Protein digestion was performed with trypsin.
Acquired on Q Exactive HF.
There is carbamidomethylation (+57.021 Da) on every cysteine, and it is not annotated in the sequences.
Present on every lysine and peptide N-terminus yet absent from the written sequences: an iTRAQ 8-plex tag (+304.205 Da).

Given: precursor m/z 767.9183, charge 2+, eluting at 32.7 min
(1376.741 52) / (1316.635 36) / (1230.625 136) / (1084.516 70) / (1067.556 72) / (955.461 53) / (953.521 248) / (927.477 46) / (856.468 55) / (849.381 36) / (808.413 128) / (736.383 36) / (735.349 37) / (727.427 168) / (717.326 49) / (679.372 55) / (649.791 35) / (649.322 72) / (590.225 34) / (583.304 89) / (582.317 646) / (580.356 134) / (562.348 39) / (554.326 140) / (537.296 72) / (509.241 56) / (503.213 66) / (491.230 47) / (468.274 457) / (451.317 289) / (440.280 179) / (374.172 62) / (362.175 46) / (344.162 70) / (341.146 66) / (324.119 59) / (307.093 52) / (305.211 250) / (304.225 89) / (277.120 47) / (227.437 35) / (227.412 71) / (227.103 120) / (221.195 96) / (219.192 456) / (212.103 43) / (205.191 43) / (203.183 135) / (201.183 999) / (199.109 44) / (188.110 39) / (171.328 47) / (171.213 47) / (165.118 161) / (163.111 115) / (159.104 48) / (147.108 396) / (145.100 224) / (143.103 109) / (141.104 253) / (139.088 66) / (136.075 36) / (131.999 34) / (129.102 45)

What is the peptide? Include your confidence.
YNPEFEK [secure, 99%]

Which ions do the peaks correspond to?
136.08 imm(Y) | 305.21 cleaved tag | 341.15 int. NPE | 374.17 int. PEF | 440.28 a1 | 451.32 y1 | 468.27 b1 | 503.21 int. PEFE | 554.33 a2 | 562.35 y2-18 | 580.36 y2 | 582.32 b2 | 679.37 b3 | 727.43 y3 | 808.41 b4 | 856.47 y4 | 953.52 y5 | 1067.56 y6 | 1084.52 b6

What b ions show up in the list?
b1, b2, b3, b4 and b6.